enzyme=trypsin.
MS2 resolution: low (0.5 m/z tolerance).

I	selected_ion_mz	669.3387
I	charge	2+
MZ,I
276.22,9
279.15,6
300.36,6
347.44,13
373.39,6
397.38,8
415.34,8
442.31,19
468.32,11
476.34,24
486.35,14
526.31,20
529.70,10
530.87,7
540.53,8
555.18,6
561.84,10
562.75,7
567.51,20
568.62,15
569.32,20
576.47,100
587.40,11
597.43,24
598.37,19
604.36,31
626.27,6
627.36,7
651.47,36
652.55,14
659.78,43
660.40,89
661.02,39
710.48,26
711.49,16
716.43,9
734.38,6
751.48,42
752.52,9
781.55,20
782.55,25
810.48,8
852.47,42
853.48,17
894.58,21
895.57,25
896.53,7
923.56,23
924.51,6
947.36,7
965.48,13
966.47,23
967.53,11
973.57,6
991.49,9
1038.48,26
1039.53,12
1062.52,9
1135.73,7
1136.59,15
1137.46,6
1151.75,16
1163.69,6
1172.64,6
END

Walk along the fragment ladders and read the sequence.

Taking the precursor at m/z 669.3387 with its charge of 2+, we get a neutral mass of 1336.663 Da.

y series, read from the C-terminus, beginning at water plus a proton (19.018):
y2 276.22: +257.20 = possibly A + W, or E + K/Q, or R + T
y4 476.34: +200.12 = possibly A + E, or C + P, or L/I + S, or T + V
y5 604.36: +128.02 = K/Q
y6 751.48: +147.12 = F
y7 852.47: +100.99 = T
y8 923.56: +71.09 = A
y9 1038.48: +114.92 = D
y10 1151.75: +113.27 = L/I
From the last y ion up to MH+: 185.92 = possibly W, or A + D, or E + G, or S + V

For the b series, read from the N-terminus and start from a proton (1.007):
b? 300.36: +299.35 = possibly L/I + W
b? 415.34: +114.98 = D
b? 486.35: +71.01 = A
b? 587.40: +101.05 = T
b? 991.49: +404.09 = a gap, left open
b? 1062.52: +71.03 = A
b? 1163.69: +101.17 = T
Step from the final b ion to the whole peptide (MH+ - H2O): 155.97 = R

Given the precursor mass, the b ion at 991.49 and the y ion at 476.34 break bonds that are 129.15 apart: E

So far the sequence reads {185.92}LDATF(K/Q)EATR, with masses in place of the unread parts. Read L as L or I.

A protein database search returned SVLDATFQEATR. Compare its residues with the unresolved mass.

SV weighs 186.100, for the gap of 185.92.
Calculated mass 1336.662 Da; observed 1336.663 Da.

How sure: 0.99
Assigned peaks: y(2) at 276.22, b(3) at 300.36, b(4)-H2O at 397.38, b(4) at 415.34, b(5)-H2O at 468.32, y(4) at 476.34, b(5) at 486.35, b(6)-H2O at 569.32, y(10)++ at 576.47, b(6) at 587.40, y(5) at 604.36, prec-H2O++ at 660.40, b(7)-H2O at 716.43, y(6) at 751.48, y(6) isotope at 752.52, y(7) at 852.47, y(7) isotope at 853.48, y(8) at 923.56, y(8) isotope at 924.51, b(9)-H2O at 973.57, b(9) at 991.49, y(9) at 1038.48, y(9) isotope at 1039.53, b(10) at 1062.52, y(10) at 1151.75, b(11) at 1163.69